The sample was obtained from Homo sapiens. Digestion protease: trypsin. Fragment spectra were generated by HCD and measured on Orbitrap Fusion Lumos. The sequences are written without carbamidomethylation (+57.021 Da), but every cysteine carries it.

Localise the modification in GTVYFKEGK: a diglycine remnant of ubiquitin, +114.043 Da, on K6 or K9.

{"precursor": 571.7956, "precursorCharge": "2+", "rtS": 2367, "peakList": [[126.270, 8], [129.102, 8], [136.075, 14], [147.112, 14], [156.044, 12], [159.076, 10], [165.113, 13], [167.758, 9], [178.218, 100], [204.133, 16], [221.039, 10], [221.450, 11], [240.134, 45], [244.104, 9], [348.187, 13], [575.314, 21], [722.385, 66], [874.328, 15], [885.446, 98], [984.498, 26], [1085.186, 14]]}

Localization to K6 is in line with y1 at 147.112 and y2 at 204.133; localization to K9 is not. The site is K6: GTVYFK[GG]EGK.

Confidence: 0.99
Interpreted peaks:
- 147.112: y1
- 204.133: y2
- 575.314: y4
- 722.385: y5
- 885.446: y6
- 984.498: y7
- 159.076: b2
- 129.102: y1-H2O
- 240.134: b3-H2O
- 136.075: immonium Y